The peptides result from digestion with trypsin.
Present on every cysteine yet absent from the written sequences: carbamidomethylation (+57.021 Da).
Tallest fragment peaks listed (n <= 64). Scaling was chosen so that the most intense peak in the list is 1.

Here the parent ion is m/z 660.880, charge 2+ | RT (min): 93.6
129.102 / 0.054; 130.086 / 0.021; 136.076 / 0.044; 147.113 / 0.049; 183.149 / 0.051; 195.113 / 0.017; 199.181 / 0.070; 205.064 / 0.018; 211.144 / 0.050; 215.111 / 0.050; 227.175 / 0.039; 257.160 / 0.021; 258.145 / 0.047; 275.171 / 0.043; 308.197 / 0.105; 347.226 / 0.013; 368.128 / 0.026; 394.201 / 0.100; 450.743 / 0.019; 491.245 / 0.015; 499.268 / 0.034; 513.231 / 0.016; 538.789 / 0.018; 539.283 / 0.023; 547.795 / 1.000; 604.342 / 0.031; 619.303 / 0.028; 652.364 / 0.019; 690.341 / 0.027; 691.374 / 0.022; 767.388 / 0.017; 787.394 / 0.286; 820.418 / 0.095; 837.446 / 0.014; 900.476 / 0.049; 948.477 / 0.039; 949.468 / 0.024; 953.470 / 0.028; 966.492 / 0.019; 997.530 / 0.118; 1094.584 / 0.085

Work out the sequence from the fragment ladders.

Given a precursor m/z of 660.880 and a charge of 2+, the neutral mass equals 1319.745 Da.

y ladder, read from the C-terminal end, beginning with water plus a proton (19.018):
y1 147.113: +128.095 = K
y2 275.171: +128.058 = Q
y4 491.245: +216.074 = a gap (could be D + T, or E + S, in either order)
y? 619.303: +128.058 = a gap (could be Q, or A + G, in either order)
y? 690.341: +71.038 = A
y? 787.394: +97.053 = P
y? 900.476: +113.082 = L/I
y? 997.530: +97.054 = P
y? 1094.584: +97.054 = P
Last y ion to MH+: 226.17 = perhaps L/I + L/I

Sequence with mass gaps: [gap 226.17]PPLPA[gap 128.058][gap 216.074]QK. Read L as L or I.

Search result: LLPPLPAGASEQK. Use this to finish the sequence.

Gap 226.17 -> LL (226.168)
Gap 128.058 -> GA (128.059)
Gap 216.074 -> SE (216.075)
Whole peptide: calculated 1319.745 Da, measured 1319.745.

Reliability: 0.99
Annotated peaks: 147.113 = y1 +K; 275.171 = y2 +Q; 491.245 = y4 +SE; 619.303 = y6 +GA; 690.341 = y7 +A; 787.394 = y8 +P; 394.201 = y8^2; 900.476 = y9 +L; 450.743 = y9^2; 997.530 = y10 +P; 499.268 = y10^2; 1094.584 = y11 +P; 547.795 = y11^2; 604.342 = y12^2 +L; 227.175 = b2 +LL; 129.102 = y1-H2O; 130.086 = y1-NH3; 257.160 = y2-H2O; 258.145 = y2-NH3; 538.789 = y11-H2O^2; 539.283 = y11-NH3^2; 199.181 = a2; 652.364 = p-NH3^2; 183.149 = internal LP-CO; 195.113 = internal PP; 211.144 = internal LP; 308.197 = internal LPP; 513.231 = internal PAGASE